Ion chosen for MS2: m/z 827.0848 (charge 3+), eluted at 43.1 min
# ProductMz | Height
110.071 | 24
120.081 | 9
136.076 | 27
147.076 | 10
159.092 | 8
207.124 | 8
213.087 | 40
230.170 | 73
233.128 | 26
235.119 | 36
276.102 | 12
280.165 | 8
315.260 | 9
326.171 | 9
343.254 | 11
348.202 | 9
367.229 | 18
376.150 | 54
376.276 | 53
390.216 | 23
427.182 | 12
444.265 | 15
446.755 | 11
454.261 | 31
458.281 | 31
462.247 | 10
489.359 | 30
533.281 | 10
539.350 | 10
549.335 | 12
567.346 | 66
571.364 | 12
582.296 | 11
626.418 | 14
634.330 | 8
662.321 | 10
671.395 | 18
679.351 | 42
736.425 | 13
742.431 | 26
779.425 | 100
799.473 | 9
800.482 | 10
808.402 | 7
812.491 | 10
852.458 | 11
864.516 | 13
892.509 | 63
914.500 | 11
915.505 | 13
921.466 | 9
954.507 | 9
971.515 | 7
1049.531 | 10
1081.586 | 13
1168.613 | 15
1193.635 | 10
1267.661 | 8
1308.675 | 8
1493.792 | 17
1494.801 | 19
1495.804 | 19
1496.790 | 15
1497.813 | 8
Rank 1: [+229.1629]-HSLPDLPYDYGALEPHINAQ - confident
Calculated mass: 2478.2382 Da
Error: -2.3 ppm
Explained intensity: 52%
Backbone bonds with an ion: 11 of 19
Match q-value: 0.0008
Taxon: Homo sapiens
Termini: one end was not made by the enzyme
Stretches of unproven order: P4-D5, P7-D9, G11-L13, H16-A19
Marked peaks:
- y1, 147.076
- y5, 582.296
- y6, 679.351
- y7, 808.402
- y10, 1049.531
- b1, 367.229
- b2, 454.261
- b3, 567.346
- b5, 779.425
- b5++, 390.216
- b6, 892.509
- b6++, 446.755
- b9, 1267.661
- b9++, 634.330
- y6-NH3, 662.321
- b3-H2O, 549.335
- a3, 539.350
- a6, 864.516
- internal-LPD, 326.171
- internal-PHI, 348.202
- internal-PYD, 376.150
- internal-PHIN, 462.247
- internal-PHINA, 533.281
- immonium H, 110.071
- immonium Y, 136.076
- tag ion, 230.170

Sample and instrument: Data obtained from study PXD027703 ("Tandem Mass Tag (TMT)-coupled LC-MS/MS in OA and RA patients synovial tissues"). Organism: Homo sapiens. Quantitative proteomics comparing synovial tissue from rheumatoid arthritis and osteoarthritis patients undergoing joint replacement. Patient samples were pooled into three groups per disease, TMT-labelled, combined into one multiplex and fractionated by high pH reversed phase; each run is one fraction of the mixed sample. The sample: run type: fraction series; material: synovial tissue; mixed groups: rheumatoid arthritis pools and osteoarthritis pools; extract: high pH reversed-phase peptide fraction. The peptides result from digestion with trypsin. Note that the data were acquired on Q Exactive with HCD fragmentation.